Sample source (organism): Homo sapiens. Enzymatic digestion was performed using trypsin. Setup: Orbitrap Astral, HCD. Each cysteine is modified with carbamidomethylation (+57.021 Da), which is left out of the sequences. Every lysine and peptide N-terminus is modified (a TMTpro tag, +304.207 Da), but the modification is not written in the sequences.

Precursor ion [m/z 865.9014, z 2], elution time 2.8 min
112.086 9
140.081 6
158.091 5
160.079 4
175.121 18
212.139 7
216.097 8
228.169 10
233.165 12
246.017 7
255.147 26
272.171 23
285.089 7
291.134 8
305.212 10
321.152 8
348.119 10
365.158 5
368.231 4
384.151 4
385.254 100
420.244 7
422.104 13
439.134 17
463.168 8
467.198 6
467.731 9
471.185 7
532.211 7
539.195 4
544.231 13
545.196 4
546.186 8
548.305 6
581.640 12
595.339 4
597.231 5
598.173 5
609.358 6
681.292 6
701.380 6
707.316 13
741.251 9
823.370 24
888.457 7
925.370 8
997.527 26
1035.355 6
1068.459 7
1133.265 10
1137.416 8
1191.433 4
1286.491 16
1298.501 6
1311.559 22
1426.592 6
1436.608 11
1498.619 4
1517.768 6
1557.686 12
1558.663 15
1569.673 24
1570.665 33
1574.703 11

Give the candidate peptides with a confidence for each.
- DASSQDCYDIPR (high, 99%)

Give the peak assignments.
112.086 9 immonium R-NH3
140.081 6 n/a
158.091 5 y1-NH3
160.079 4 n/a
175.121 18 y1
212.139 7 n/a
216.097 8 n/a
228.169 10 n/a
233.165 12 n/a
246.017 7 n/a
255.147 26 y2-NH3
272.171 23 y2
285.089 7 n/a
291.134 8 n/a
305.212 10 tag ion
321.152 8 n/a
348.119 10 n/a
365.158 5 n/a
368.231 4 y3-NH3
384.151 4 n/a
385.254 100 y3
420.244 7 b1
422.104 13 n/a
439.134 17 n/a
463.168 8 n/a
467.198 6 n/a
467.731 9 n/a
471.185 7 n/a
532.211 7 n/a
539.195 4 n/a
544.231 13 n/a
545.196 4 n/a
546.186 8 n/a
548.305 6 n/a
581.640 12 n/a
595.339 4 n/a
597.231 5 n/a
598.173 5 n/a
609.358 6 n/a
681.292 6 n/a
701.380 6 n/a
707.316 13 n/a
741.251 9 n/a
823.370 24 y6
888.457 7 n/a
925.370 8 n/a
997.527 26 n/a
1035.355 6 n/a
1068.459 7 b7
1133.265 10 n/a
1137.416 8 n/a
1191.433 4 n/a
1286.491 16 n/a
1298.501 6 n/a
1311.559 22 y11
1426.592 6 n/a
1436.608 11 n/a
1498.619 4 n/a
1517.768 6 n/a
1557.686 12 n/a
1558.663 15 n/a
1569.673 24 n/a
1570.665 33 n/a
1574.703 11 n/a

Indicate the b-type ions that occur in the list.
b1 and b7.

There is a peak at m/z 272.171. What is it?
You are looking at y2 at m/z 272.171, which corresponds to the last 2 residues (PR), charge 1+.